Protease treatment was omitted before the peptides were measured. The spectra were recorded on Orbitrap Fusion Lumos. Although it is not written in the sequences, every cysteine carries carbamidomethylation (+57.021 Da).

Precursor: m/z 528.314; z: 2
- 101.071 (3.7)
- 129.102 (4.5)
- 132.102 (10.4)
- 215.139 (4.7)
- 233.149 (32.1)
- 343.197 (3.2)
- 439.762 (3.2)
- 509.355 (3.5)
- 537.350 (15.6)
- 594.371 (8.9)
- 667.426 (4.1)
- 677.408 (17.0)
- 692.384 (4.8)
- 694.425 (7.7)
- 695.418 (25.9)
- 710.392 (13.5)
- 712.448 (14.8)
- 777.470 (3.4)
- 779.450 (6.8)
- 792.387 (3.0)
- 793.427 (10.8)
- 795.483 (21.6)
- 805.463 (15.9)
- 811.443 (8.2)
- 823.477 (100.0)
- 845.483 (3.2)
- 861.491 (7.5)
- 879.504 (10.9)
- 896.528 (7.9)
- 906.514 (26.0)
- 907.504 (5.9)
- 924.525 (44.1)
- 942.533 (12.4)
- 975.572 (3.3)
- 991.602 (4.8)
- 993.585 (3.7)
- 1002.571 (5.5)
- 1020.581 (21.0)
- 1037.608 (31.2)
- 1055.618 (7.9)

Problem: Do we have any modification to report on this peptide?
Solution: None.

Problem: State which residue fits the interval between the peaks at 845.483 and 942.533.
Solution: gap=97.050; residue=proline (P); residue mass=97.053

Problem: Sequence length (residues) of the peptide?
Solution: The peptide has 10 residues.

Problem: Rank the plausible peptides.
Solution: LPRAVGTQTL
How sure: 0.99

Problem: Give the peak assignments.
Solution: 132.102 y1, 233.149 y2, 845.483 y8, 942.533 y9, 537.350 b5, 594.371 b6, 695.418 b7, 823.477 b8, 924.525 b9, 215.139 y2-H2O, 343.197 y3-H2O, 677.408 b7-H2O, 805.463 b8-H2O, 906.514 b9-H2O, 907.504 b9-NH3, 509.355 a5, 667.426 a7, 795.483 a8, 896.528 a9, 1055.618 p, 101.071 imm. Q

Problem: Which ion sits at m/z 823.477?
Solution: It is b8 at m/z 823.477: the first 8 residues (LPRAVGTQ), charge 1+.

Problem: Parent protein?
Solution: Sorting nexin-1 (SNX1, Q13596), residues 270 to 279.